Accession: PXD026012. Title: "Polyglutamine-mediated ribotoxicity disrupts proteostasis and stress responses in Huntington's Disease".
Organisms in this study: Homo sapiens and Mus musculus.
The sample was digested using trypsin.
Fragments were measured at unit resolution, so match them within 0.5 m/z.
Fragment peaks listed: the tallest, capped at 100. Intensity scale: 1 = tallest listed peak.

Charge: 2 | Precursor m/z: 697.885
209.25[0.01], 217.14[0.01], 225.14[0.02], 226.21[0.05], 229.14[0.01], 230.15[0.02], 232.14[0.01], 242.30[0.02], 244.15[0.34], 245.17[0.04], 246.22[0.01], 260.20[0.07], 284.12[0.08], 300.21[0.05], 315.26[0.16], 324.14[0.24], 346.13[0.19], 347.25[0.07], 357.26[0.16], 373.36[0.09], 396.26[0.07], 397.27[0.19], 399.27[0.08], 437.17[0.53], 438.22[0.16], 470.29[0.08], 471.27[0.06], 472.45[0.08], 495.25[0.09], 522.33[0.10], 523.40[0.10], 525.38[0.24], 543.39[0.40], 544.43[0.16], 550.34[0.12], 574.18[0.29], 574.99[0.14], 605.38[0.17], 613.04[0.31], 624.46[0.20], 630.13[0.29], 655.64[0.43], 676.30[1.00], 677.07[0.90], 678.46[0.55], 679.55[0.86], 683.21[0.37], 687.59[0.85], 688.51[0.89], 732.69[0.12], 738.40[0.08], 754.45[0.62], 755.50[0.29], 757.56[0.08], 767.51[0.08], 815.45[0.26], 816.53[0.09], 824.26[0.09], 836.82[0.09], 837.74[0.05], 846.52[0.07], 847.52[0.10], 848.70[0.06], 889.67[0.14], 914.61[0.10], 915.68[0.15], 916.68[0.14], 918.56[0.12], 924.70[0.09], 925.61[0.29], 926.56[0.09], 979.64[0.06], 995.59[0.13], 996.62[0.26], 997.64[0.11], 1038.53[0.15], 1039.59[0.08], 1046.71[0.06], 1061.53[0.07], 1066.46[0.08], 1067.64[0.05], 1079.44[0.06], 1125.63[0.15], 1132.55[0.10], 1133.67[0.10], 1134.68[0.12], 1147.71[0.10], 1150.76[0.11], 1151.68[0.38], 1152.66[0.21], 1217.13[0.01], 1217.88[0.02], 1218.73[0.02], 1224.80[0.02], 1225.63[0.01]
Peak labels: y2 +PK (244.15); y3 +L (357.26); y4 +D (472.45); y5 +A (543.39); y7 +NP (754.45); y8 +K[Carbamyl] (925.61); y9 +A (996.62); y10 +E (1125.63); y11++ +V (613.04); b4 (399.27); b5 +A (470.29); b10 (1038.53); b11 +L (1151.68); y2-H2O (226.21); y5-H2O (525.38); y9-NH3 (979.64); b6-NH3 (624.46); b7-NH3 (738.40); b11-NH3 (1134.68); a3 (242.30); parent-H2O++ (688.51); y5 isotope (544.43); y8 isotope (926.56); y9 isotope (997.64); b10 isotope (1039.59); b11 isotope (1152.66)
Candidate sequences:
1. VAVEAK[Carbamyl]NPADLPK (confidence 90%)
Monoisotopic mass: 1393.7565 Da | Cleavages seen: 9 of 12